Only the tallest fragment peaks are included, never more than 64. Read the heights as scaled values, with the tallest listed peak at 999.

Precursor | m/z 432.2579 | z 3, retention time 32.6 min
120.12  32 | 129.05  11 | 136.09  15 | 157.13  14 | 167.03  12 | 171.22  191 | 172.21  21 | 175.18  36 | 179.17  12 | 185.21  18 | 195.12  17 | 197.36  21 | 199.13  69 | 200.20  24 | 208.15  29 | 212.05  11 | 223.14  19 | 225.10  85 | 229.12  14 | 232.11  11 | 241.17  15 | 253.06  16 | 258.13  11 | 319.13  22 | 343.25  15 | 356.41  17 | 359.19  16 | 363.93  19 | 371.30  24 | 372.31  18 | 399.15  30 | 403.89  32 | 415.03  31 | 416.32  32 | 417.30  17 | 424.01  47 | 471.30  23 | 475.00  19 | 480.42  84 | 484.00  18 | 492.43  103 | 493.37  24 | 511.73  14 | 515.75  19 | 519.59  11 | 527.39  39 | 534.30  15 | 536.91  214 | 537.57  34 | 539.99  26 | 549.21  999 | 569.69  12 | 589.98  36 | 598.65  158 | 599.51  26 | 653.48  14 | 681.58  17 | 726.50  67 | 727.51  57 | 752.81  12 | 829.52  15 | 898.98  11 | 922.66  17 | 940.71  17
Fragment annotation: y1 +R (175.18), y3 +SG (319.13), y4 +P (416.32), y7 +PNV (726.50), y9^2+ +TR (492.43), y10^2+ +I (549.21), y11^2+ +V (598.65), b2 +VV (199.13), y10-18^2+ (539.99), a2 (171.22)
What it could be:
- VVITRPNVPSGR | 99%
Elemental formula: C56H99N19O16
Theoretical neutral mass: 1293.7517 Da
Share of listed intensity explained: 54%
Backbone bonds with an ion: 7 of 11
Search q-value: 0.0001
Residues whose order the peaks leave open: T4-R5, P6-V8, S10-G11

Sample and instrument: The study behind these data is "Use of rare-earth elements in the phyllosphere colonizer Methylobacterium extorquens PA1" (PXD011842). organism=Methylorubrum extorquens PA1. The sample: strain: PA1; material: bacterial cells. Enzymatic digestion was performed using trypsin. Spectra were recorded on Orbitrap Fusion using HCD fragmentation. Fragment m/z values are accurate only to about 0.5.